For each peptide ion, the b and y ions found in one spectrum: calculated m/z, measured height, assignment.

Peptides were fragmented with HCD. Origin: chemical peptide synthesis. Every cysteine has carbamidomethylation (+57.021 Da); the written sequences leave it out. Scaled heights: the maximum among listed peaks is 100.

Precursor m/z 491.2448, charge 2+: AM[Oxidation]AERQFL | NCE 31
1) 132.102 <8.0> <y1>
2) 219.080 <26.0> <b2>
3) 279.170 <9.0> <y2>
4) 290.117 <4.0> <b3>
5) 352.163 <10.0> <b6++>
6) 425.697 <3.0> <b7++>
7) 455.726 <5.0> <y7++>
8) 563.330 <7.0> <y4>
9) 575.261 <5.0> <b5>
10) 692.373 <15.0> <y5>
11) 703.319 <17.0> <b6>
12) 763.410 <100.0> <y6>
13) 850.388 <6.0> <b7>
14) 910.445 <3.0> <y7>

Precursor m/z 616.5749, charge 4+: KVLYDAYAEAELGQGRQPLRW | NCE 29
1) 205.097 <22.0> <y1>
2) 228.171 <2.0> <b2>
3) 341.255 <4.0> <b3>
4) 361.198 <1.0> <y2>
5) 404.232 <4.0> <y10+++>
6) 427.226 <4.0> <b7++>
7) 428.251 <1.0> <y6++>
8) 456.762 <9.0> <y7++>
9) 462.745 <5.0> <b8++>
10) 504.318 <3.0> <b4>
11) 520.791 <6.0> <y8++>
12) 527.266 <5.0> <b9++>
13) 549.302 <89.0> <y9++>
14) 562.785 <2.0> <b10++>
15) 571.335 <4.0> <y4>
16) 605.844 <71.0> <y10++>
17) 619.345 <10.0> <b5>
18) 670.365 <66.0> <y11++>
19) 690.382 <43.0> <b6>
20) 699.394 <3.0> <y5>
21) 705.884 <100.0> <y12++>
22) 712.359 <2.0> <b13++>
23) 770.405 <68.0> <y13++>
24) 805.924 <55.0> <y14++>
25) 853.445 <32.0> <b7>
26) 887.455 <5.0> <y15++>
27) 924.483 <17.0> <b8>
28) 1053.525 <12.0> <b9>
29) 1124.562 <3.0> <b10>
30) 1253.605 <4.0> <b11>

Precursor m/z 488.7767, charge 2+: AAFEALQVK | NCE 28
1) 143.081 <34.0> <b2>
2) 147.113 <8.0> <y1>
3) 246.181 <10.0> <y2>
4) 290.150 <13.0> <b3>
5) 374.240 <12.0> <y3>
6) 417.740 <70.0> <y7++>
7) 419.193 <7.0> <b4>
8) 453.258 <3.0> <y8++>
9) 487.324 <27.0> <y4>
10) 490.230 <3.0> <b5>
11) 558.361 <100.0> <y5>
12) 687.404 <84.0> <y6>
13) 834.472 <87.0> <y7>
14) 905.509 <9.0> <y8>

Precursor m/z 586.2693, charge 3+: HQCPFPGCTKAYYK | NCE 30
1) 147.113 <34.0> <y1>
2) 213.581 <3.0> <b3++>
3) 262.108 <17.0> <b4++>
4) 266.125 <28.0> <b2>
5) 310.176 <18.0> <y2>
6) 335.642 <5.0> <b5++>
7) 387.213 <2.0> <y6++>
8) 426.155 <100.0> <b3>
9) 467.229 <5.0> <y7++>
10) 473.239 <6.0> <y3>
11) 495.739 <5.0> <y8++>
12) 523.208 <10.0> <b4>
13) 544.277 <92.0> <y4>
14) 617.800 <7.0> <y10++>
15) 642.784 <9.0> <b11++>
16) 666.326 <11.0> <y11++>
17) 670.277 <58.0> <b5>
18) 724.316 <9.0> <b12++>
19) 746.342 <17.0> <y12++>
20) 773.419 <12.0> <y6>
21) 805.848 <3.0> <b13++>
22) 810.371 <4.0> <y13++>
23) 824.351 <5.0> <b7>
24) 933.450 <12.0> <y7>
25) 984.381 <4.0> <b8>
26) 990.471 <24.0> <y8>
27) 1085.429 <3.0> <b9>
28) 1087.524 <71.0> <y9>
29) 1331.645 <6.0> <y11>

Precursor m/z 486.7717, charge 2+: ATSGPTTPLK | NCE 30
1) 147.113 <10.0> <y1>
2) 173.092 <33.0> <b2>
3) 260.197 <2.0> <y2>
4) 317.146 <2.0> <b4>
5) 328.703 <38.0> <y6++>
6) 357.250 <36.0> <y3>
7) 400.729 <5.0> <y8++>
8) 451.253 <4.0> <y9++>
9) 458.297 <8.0> <y4>
10) 559.345 <7.0> <y5>
11) 656.398 <34.0> <y6>
12) 713.419 <42.0> <y7>
13) 800.451 <100.0> <y8>
14) 901.499 <4.0> <y9>

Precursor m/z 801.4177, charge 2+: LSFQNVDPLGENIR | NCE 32
1) 175.119 <6.0> <y1>
2) 201.123 <5.0> <b2>
3) 288.203 <2.0> <y2>
4) 348.192 <1.0> <b3>
5) 399.727 <3.0> <y7++>
6) 402.246 <7.0> <y3>
7) 476.250 <4.0> <b4>
8) 531.289 <3.0> <y4>
9) 588.310 <15.0> <y5>
10) 590.293 <4.0> <b5>
11) 689.362 <3.0> <b6>
12) 701.394 <3.0> <y6>
13) 798.447 <100.0> <y7>
14) 804.389 <1.0> <b7>
15) 913.474 <36.0> <y8>
16) 1012.542 <11.0> <y9>
17) 1126.585 <17.0> <y10>
18) 1254.644 <4.0> <y11>
19) 1401.712 <1.0> <y12>